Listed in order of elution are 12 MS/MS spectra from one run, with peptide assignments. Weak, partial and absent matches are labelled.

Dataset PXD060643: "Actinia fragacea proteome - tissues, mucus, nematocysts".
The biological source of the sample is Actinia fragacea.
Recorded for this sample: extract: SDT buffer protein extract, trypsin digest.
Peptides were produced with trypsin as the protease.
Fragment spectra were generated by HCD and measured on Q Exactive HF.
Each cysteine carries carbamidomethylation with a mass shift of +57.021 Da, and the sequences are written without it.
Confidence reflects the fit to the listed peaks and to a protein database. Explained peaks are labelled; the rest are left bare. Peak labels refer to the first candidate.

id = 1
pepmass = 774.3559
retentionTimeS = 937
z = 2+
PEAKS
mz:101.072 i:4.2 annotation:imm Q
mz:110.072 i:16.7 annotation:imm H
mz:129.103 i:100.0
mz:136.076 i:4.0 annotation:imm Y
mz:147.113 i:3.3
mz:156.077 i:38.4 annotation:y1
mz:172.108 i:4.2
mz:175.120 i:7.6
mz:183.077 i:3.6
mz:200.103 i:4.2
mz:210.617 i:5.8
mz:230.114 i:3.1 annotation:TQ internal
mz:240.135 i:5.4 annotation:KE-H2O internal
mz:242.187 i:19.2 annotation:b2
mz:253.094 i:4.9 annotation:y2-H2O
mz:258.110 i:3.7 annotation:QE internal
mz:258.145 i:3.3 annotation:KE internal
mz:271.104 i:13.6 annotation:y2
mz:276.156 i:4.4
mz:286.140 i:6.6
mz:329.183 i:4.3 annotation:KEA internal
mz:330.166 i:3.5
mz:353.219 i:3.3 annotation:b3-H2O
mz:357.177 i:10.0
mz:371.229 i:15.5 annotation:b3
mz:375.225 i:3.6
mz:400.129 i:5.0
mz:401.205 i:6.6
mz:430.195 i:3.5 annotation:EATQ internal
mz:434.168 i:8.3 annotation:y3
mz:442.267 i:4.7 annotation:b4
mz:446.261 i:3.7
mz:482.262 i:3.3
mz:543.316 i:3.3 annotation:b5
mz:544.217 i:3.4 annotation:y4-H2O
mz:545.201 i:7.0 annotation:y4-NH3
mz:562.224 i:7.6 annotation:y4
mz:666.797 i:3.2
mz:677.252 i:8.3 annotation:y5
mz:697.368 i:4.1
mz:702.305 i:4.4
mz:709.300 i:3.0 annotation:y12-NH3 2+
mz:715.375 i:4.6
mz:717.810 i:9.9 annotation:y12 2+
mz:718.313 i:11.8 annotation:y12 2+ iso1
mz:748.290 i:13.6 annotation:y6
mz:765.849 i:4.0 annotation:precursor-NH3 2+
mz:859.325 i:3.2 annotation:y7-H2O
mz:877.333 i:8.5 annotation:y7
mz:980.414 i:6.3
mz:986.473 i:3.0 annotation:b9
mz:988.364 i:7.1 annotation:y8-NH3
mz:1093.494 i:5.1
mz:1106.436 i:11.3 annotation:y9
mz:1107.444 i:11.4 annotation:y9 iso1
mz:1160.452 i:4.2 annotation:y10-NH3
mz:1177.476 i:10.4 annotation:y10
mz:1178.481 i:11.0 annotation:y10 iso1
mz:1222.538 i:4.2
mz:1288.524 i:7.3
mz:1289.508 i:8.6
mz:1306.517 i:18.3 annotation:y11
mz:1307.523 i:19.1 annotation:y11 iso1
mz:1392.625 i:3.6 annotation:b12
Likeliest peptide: LKEATQEADQYDH
Match probability: 99%
Other candidates: none
Backbone bonds with an ion: 12 of 12
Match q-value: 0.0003
Protein: Tropomyosin-2-like (LOC116295717, A0A6P8I3W1)

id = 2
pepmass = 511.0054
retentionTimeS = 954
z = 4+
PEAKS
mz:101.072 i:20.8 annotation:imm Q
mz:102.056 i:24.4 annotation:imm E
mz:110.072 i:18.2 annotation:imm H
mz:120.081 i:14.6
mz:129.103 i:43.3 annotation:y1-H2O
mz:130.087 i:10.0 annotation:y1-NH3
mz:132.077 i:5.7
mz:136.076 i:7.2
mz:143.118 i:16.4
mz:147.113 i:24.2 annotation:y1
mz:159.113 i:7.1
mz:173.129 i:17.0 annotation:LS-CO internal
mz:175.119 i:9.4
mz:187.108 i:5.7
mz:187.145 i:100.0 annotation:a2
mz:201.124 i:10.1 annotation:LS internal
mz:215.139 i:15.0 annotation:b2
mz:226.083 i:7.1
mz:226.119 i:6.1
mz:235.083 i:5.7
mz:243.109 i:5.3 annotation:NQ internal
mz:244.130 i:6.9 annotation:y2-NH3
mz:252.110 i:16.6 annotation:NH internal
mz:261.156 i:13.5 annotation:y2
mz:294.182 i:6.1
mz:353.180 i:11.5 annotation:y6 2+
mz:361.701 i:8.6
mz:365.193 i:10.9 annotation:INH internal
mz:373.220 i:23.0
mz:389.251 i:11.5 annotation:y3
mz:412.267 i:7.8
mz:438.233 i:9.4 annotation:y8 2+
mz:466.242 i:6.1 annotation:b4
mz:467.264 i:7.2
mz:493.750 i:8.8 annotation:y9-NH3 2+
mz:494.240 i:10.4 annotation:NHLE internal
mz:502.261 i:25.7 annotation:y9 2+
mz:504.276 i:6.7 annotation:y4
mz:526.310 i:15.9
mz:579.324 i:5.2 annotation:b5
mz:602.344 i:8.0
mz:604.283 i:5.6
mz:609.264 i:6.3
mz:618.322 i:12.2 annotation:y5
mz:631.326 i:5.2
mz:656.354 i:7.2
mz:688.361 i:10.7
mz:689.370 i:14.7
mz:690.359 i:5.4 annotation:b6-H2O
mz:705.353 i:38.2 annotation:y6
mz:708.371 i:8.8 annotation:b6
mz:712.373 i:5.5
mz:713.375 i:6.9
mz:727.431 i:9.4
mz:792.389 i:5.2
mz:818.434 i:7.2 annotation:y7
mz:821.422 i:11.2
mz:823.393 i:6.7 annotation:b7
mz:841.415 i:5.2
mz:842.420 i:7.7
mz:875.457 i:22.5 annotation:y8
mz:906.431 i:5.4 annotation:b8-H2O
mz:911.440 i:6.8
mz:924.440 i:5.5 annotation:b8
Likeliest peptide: TINHLEN[Deamidated]TNQGLSNDKNK
Match probability: 95%
Other candidates: none
Backbone bonds with an ion: 15 of 17
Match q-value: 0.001
Protein: Major antigen-like (LOC116302485, A0A6P8ILG1)

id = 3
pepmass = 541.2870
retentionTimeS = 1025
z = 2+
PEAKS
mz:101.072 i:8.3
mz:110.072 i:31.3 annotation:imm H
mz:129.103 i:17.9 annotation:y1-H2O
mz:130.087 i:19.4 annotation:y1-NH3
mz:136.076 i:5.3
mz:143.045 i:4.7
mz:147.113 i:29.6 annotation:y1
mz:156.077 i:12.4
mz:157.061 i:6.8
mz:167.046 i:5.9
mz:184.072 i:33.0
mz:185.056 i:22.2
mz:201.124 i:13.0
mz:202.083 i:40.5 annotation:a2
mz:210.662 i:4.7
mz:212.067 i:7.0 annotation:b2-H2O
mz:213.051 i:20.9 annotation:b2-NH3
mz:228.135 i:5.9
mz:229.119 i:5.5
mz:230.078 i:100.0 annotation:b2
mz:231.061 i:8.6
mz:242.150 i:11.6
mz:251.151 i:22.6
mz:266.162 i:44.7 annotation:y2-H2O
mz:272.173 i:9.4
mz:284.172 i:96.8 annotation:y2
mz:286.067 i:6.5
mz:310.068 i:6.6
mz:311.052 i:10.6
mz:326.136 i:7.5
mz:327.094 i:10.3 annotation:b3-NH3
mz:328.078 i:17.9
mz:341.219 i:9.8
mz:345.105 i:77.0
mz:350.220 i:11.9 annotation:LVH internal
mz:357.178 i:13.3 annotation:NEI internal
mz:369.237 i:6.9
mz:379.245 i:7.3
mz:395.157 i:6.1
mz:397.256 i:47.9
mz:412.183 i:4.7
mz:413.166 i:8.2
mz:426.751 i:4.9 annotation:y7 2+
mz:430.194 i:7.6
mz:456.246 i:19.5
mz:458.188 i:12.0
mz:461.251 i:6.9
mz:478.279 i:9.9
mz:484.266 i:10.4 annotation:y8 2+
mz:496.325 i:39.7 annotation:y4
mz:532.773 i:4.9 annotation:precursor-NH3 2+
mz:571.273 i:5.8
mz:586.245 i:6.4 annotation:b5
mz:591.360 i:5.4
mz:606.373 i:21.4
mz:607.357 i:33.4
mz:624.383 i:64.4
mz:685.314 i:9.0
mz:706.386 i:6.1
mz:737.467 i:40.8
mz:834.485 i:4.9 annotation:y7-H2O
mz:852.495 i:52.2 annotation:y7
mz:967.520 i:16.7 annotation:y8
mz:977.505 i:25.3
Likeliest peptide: NDNEILVHK
Match probability: 80%
Other candidates: NDNEIVLHK (15%)
These differ by one swap of neighbours.

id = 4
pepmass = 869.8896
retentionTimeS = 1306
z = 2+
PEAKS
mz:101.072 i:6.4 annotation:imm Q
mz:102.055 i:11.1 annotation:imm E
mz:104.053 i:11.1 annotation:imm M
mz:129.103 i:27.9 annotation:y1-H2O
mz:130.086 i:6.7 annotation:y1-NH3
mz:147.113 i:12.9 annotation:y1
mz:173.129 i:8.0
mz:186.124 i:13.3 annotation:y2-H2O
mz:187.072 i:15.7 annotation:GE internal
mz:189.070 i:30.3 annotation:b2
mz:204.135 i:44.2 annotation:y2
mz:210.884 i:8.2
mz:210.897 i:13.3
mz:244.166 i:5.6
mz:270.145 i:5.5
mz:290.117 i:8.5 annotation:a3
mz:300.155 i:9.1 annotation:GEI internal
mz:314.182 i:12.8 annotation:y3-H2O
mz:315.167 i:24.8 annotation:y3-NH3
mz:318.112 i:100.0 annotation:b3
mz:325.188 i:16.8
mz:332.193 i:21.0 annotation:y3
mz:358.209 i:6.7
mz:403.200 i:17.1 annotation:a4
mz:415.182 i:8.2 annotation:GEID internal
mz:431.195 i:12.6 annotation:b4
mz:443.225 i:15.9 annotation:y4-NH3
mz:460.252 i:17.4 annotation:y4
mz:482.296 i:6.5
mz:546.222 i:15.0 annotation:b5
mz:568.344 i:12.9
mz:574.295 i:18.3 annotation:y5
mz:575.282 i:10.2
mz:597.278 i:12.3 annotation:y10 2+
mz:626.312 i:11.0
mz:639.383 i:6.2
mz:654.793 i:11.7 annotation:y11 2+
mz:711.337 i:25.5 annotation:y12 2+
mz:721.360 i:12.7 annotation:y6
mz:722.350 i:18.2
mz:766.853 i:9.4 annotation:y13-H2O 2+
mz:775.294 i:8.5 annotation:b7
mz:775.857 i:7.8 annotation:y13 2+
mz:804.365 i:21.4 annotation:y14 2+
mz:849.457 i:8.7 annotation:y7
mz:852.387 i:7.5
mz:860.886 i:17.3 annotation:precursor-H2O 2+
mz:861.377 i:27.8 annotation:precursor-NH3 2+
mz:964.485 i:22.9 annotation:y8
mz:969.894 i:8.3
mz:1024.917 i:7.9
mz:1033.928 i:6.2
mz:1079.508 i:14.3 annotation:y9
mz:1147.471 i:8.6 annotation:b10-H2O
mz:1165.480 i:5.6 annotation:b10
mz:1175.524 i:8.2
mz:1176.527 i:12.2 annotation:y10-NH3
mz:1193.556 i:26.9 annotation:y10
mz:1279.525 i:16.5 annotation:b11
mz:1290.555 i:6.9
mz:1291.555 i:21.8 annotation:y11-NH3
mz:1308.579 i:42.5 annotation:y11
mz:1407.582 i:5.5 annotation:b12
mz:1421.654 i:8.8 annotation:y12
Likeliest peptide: MGEIDNDN[Deamidated]KFNQQGK
Match probability: 99%
Other candidates: none
Backbone bonds with an ion: 14 of 14
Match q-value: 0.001
Protein: Major antigen-like (LOC116302485, A0A6P8ILG1)

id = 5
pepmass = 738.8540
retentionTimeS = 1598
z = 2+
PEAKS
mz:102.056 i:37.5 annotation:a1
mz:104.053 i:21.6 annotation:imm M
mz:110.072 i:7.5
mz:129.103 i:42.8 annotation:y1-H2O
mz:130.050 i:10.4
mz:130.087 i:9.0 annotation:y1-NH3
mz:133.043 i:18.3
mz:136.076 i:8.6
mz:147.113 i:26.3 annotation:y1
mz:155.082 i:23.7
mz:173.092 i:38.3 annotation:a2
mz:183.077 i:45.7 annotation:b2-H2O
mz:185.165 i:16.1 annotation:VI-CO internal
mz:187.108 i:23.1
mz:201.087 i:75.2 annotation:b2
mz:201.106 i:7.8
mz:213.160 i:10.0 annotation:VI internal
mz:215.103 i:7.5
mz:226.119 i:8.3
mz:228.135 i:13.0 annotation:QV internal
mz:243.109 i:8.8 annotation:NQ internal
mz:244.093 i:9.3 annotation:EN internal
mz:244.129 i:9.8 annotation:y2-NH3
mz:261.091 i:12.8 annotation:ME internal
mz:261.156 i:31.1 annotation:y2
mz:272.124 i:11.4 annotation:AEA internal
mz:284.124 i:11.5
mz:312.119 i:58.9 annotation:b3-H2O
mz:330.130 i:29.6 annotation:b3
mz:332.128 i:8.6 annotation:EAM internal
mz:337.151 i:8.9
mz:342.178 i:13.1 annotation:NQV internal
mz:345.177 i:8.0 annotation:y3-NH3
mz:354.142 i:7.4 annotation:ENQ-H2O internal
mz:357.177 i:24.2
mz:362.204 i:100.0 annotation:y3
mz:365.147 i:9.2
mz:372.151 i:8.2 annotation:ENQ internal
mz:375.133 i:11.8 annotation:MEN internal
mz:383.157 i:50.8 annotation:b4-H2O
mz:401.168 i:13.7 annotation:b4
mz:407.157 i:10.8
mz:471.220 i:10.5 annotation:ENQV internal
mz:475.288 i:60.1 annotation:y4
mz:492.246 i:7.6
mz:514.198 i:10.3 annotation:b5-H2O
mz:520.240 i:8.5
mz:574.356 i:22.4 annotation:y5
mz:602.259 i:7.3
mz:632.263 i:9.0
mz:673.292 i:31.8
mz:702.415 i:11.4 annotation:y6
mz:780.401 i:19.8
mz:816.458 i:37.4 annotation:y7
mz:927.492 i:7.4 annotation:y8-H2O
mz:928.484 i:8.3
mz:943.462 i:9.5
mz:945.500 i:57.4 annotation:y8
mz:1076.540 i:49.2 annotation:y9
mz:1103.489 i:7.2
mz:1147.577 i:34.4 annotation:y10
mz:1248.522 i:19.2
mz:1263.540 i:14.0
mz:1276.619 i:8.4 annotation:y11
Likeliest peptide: EAEAMENQVITNK
Match probability: 99%
Other candidates: none
Backbone bonds with an ion: 11 of 12
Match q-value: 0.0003
Protein: Major antigen-like (LOC116302482, A0A6P8ILJ0)

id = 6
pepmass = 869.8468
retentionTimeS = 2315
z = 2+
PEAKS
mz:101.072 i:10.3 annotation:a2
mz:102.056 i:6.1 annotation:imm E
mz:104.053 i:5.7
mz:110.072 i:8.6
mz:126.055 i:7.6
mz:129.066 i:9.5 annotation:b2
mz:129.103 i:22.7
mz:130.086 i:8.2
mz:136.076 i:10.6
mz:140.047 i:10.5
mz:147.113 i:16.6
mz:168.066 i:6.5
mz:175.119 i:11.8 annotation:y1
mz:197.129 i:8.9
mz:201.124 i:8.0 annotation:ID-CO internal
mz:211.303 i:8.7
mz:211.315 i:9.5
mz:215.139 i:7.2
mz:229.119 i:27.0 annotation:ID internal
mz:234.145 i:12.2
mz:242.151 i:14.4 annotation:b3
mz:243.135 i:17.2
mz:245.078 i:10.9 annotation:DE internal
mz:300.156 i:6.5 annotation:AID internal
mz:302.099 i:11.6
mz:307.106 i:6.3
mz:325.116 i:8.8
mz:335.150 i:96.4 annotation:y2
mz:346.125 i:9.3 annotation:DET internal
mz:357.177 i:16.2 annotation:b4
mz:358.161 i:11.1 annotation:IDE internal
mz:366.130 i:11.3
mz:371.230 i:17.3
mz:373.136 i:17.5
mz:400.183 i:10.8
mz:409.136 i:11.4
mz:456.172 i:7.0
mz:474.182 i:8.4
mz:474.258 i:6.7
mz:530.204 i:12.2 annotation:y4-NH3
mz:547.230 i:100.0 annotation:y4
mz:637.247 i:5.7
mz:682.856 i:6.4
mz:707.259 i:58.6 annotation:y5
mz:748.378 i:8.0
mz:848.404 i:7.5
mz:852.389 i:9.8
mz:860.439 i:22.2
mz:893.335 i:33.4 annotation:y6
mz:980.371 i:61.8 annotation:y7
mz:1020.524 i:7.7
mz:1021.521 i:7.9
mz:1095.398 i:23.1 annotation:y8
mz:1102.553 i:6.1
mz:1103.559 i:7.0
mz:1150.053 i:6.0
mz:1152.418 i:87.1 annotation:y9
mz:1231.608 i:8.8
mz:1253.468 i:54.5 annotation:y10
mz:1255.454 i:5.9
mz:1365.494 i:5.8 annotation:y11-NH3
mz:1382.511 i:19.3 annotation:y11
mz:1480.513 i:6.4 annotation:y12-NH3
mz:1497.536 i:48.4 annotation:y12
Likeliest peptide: GAIDETGDSWCPDCR
Match probability: 99%
Other candidates: none
Backbone bonds with an ion: 12 of 14
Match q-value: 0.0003
Protein: Thioredoxin domain-containing protein 17 (LOC116288937, A0A6P8H8U9)

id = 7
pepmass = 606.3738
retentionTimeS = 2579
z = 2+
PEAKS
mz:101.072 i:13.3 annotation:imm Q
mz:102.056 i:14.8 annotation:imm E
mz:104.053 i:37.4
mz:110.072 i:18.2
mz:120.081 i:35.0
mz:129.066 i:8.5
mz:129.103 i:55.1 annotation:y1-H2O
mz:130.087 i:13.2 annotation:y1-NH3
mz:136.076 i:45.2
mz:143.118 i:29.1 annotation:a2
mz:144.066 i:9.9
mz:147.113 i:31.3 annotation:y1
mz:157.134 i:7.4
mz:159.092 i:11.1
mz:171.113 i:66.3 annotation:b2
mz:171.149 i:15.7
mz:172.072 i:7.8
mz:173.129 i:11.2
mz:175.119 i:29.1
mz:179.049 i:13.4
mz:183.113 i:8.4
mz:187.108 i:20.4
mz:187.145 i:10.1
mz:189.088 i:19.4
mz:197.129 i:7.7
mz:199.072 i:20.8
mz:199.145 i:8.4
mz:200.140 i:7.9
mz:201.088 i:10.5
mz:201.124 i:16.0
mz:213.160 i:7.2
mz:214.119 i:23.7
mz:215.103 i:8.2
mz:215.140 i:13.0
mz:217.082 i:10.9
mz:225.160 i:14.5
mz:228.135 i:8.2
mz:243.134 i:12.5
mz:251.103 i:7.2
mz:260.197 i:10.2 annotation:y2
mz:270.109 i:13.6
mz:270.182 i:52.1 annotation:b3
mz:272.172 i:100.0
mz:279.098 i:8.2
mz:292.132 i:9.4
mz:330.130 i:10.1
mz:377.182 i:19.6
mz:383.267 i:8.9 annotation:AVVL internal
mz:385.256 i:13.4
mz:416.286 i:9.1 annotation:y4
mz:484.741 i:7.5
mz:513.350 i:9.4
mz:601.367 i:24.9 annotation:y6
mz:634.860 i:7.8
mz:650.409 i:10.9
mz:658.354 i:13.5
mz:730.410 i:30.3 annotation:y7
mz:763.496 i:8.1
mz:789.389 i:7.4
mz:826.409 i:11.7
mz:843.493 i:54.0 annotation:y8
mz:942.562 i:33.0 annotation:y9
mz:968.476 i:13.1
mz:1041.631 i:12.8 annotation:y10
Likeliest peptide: VAVVLEGQGVIK
Match probability: 99%
Other candidates: none
Backbone bonds with an ion: 8 of 11
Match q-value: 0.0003
Protein: Nucleoside diphosphate kinase (LOC116296968, A0A6P8I8H1)

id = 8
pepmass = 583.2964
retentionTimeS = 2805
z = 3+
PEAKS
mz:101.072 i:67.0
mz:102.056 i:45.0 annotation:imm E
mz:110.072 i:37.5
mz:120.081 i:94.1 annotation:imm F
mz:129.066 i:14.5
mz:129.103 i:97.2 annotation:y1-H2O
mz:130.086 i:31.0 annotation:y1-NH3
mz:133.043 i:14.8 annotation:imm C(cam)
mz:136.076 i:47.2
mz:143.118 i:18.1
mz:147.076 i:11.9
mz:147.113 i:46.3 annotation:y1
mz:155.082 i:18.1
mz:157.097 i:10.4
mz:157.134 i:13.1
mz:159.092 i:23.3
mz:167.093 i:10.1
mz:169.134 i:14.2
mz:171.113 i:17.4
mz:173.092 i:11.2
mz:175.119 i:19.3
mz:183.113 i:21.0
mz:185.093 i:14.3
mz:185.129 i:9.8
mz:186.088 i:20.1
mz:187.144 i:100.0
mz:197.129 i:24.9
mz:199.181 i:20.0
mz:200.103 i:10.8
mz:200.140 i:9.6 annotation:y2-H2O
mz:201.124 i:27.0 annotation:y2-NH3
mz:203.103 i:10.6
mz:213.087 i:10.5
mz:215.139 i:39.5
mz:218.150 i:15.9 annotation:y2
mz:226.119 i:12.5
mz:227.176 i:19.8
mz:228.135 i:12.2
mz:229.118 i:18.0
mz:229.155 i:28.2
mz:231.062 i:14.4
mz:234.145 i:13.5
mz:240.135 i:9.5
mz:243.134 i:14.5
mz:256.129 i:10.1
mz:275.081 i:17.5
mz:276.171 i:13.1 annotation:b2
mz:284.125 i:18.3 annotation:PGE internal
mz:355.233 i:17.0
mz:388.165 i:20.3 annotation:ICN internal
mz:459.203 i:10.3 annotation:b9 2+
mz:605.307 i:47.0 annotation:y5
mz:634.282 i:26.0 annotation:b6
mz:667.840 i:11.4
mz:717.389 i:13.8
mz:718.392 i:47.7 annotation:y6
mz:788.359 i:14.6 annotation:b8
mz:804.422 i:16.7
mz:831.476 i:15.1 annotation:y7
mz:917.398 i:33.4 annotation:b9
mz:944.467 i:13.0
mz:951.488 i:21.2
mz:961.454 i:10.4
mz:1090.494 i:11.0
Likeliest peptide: FKEGGDPGEIICNIAK
Match probability: 99%
Other candidates: none
Backbone bonds with an ion: 8 of 15
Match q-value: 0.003
Protein: Universal stress protein A-like protein (LOC116304091, A0A6P8IRU8)

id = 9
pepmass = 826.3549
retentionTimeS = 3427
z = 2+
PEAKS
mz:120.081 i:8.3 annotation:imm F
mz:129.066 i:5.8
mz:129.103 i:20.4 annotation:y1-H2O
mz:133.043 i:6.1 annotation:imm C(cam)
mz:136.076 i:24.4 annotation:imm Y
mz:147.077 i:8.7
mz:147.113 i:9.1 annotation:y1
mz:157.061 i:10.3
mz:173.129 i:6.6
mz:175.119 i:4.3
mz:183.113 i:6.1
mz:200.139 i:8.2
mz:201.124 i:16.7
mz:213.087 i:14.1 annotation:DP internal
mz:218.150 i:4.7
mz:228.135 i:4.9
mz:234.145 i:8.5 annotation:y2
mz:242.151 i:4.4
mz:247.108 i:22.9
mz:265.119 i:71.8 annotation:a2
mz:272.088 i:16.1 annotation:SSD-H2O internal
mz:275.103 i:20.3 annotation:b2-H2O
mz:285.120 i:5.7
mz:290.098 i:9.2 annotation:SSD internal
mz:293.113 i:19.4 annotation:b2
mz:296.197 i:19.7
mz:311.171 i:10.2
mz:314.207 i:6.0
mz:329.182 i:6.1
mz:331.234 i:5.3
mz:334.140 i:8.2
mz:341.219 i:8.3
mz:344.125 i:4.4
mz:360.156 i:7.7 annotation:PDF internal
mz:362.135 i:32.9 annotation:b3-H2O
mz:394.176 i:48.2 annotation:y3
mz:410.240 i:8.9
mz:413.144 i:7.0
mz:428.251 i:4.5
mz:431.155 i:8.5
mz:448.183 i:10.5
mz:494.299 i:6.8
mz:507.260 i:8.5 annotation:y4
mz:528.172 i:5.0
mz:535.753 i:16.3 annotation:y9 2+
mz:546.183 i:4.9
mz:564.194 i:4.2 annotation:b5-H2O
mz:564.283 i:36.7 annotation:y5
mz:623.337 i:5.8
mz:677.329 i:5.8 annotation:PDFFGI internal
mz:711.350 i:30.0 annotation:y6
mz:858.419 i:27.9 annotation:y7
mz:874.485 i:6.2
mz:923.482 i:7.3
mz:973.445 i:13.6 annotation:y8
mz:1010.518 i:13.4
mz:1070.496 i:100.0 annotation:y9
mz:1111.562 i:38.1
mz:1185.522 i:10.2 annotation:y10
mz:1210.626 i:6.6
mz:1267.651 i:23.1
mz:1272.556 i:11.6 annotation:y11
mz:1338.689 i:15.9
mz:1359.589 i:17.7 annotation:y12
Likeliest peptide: EYSSDPDFFGICSK
Match probability: 99%
Other candidates: none
Backbone bonds with an ion: 12 of 13
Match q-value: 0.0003
Protein: Zyxin (LOC116286839, A0A6P8H1K7)

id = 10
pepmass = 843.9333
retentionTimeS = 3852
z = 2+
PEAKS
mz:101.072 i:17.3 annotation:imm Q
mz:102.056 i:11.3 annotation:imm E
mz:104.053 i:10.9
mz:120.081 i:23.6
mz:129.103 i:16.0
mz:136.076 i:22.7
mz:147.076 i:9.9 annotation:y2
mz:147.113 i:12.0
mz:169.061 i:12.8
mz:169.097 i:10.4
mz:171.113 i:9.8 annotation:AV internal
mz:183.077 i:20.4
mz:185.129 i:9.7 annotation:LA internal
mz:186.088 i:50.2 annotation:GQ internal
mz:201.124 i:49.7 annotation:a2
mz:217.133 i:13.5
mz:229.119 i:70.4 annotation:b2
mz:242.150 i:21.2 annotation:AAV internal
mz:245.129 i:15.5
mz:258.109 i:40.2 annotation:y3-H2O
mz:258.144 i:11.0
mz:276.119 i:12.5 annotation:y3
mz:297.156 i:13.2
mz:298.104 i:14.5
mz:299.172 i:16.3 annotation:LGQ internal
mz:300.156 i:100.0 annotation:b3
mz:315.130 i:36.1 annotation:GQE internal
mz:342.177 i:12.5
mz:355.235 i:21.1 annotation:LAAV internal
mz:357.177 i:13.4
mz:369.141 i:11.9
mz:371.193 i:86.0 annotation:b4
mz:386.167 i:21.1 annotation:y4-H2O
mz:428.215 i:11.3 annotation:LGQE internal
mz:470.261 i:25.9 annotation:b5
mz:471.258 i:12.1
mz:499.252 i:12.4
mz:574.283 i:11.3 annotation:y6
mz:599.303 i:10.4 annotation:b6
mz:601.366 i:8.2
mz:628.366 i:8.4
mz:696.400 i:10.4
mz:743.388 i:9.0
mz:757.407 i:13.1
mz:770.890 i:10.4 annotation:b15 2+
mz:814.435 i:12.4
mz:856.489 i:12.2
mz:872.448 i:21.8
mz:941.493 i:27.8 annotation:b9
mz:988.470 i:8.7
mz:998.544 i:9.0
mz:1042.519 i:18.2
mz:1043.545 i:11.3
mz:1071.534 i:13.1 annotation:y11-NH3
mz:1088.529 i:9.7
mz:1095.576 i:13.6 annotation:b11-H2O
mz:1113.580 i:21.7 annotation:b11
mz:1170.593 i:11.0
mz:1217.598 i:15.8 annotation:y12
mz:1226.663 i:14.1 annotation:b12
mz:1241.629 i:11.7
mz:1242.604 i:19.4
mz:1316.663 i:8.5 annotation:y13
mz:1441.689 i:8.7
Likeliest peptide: DLAAVEDKVTALGQEAG
Match probability: 99%
Other candidates: none
Backbone bonds with an ion: 10 of 16
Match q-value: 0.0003
Protein: Spectrin alpha chain, non-erythrocytic 1-like (LOC116308157, A0A6P8J9G7)

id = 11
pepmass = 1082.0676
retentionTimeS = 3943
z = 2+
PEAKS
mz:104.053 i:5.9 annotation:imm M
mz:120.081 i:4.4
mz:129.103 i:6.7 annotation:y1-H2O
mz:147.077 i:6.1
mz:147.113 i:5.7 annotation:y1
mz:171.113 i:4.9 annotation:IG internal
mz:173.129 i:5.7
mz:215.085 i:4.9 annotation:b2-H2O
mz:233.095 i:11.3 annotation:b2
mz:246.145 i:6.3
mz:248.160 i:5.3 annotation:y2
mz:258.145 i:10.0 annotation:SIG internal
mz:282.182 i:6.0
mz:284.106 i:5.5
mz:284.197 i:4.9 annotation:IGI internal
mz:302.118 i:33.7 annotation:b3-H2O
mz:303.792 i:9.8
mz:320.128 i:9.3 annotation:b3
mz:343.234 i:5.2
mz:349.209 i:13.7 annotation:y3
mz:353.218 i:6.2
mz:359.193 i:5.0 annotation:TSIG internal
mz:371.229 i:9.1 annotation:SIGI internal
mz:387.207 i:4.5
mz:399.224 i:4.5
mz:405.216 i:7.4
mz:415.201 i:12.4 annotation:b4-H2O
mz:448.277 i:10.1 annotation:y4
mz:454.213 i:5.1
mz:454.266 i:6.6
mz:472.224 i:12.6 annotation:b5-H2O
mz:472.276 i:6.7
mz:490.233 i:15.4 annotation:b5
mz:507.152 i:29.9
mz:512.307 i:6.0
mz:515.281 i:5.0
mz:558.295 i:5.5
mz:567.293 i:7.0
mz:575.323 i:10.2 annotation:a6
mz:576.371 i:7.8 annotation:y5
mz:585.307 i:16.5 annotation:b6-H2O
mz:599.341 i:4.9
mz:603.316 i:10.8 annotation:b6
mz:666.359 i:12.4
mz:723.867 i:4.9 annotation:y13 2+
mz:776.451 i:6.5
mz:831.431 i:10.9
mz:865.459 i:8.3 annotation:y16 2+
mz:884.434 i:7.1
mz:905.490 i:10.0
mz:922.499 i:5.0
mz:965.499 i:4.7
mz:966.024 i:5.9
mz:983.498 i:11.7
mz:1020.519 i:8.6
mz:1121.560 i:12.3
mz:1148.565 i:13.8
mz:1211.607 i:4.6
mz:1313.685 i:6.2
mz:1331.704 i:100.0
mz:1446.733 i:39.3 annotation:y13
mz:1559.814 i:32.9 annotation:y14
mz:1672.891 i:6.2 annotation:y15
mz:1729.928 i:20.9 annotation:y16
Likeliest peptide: MTSIGILEPLTDEADKVTTK at M+1
Match probability: 95%
Other candidates: none
Backbone bonds with an ion: 11 of 19
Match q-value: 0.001
Protein: RNA-binding protein RO60 (LOC116296927, A0A6P8HZQ9)

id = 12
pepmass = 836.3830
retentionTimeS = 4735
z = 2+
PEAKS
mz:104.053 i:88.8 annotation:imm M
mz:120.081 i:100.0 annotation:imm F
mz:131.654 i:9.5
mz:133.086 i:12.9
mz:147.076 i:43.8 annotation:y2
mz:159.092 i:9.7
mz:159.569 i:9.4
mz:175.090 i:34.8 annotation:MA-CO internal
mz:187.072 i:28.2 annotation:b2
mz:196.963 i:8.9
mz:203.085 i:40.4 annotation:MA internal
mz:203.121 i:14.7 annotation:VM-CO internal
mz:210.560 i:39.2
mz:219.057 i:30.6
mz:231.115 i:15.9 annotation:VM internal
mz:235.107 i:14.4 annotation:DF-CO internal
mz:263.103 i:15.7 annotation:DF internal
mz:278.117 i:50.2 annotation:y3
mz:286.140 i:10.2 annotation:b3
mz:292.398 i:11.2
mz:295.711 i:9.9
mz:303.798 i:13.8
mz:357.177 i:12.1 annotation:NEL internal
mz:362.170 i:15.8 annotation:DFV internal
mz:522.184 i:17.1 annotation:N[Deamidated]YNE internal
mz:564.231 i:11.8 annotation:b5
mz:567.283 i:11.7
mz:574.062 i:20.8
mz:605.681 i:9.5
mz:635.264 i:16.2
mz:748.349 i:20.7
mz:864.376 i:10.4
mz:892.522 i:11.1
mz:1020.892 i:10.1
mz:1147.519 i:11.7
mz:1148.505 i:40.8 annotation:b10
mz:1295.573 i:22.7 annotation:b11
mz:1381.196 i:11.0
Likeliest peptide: GEVN[Deamidated]YNELIDFVMAG
Match probability: 85%
Other candidates: GEVNYN[Deamidated]ELIDFVMAG (10%)
The peaks do not settle the modification site.
Backbone bonds with an ion: 7 of 14
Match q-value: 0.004
Protein: Myosin-2 essential light chain-like (LOC116306524, A0A6P8J4P7)